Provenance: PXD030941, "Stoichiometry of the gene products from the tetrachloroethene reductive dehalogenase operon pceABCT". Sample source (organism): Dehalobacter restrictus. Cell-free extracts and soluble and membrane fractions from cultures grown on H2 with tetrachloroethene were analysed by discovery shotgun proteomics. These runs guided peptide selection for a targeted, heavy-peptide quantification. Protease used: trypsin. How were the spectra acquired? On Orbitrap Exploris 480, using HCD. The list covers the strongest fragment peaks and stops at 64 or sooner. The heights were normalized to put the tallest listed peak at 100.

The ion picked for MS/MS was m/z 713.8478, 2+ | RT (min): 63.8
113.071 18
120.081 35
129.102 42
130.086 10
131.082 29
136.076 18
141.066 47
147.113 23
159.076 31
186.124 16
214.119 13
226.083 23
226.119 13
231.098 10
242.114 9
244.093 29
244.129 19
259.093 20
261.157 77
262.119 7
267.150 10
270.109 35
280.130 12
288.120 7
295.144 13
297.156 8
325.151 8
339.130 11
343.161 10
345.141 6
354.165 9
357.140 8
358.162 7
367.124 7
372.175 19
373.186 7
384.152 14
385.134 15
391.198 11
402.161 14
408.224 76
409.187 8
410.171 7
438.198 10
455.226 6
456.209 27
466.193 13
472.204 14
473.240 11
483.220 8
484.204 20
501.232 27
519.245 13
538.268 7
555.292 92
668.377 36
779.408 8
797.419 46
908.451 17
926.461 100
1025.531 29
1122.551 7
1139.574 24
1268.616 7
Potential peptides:
* GTENVEEIFFNK (0.99)
Modified residues: none; Formula: C64H95N15O22; Backbone bonds with an ion: 10 of 11; From protein: D-3-phosphoglycerate dehydrogenase (GQ588_05740, A0A857DFX1); Position in protein: 516-527; Protein's organism: Dehalobacter restrictus; Measured neutral mass: 1425.681 Da; Residues whose order the peaks leave open: G1-T2
Annotation: imm. F (120.081), y1-H2O (129.102), y1-NH3 (130.086), a2 (131.082), b2-H2O (141.066), y1 (147.113), b2 (159.076), int(NV-CO) (186.124), int(NV) (214.119), int(EN-H2O) (226.083), int(TE) (231.098), int(EN) (244.093), y2-NH3 (244.129), int(EE) (259.093), y2 (261.157), int(FN) (262.119), int(FF-CO) (267.150), b3-H2O (270.109), b3 (288.120), int(FF) (295.144), int(ENV-H2O) (325.151), int(ENV) (343.161), int(TEN) (345.141), int(EEI-H2O) (354.165), int(VEE) (358.162), int(EEI) (372.175), b4-H2O (384.152), b4-NH3 (385.134), y3-NH3 (391.198), b4 (402.161), y3 (408.224), int(FFN) (409.187), y7-NH3^2+ (455.226), int(ENVE) (472.204), b5-H2O (483.220), b5-NH3 (484.204), b5 (501.232), int(EEIF) (519.245), y4-NH3 (538.268), y4 (555.292), y5 (668.377), y6-H2O (779.408), y6 (797.419), y7-H2O (908.451), y7 (926.461), y8 (1025.531), y9-NH3 (1122.551), y9 (1139.574), y10 (1268.616)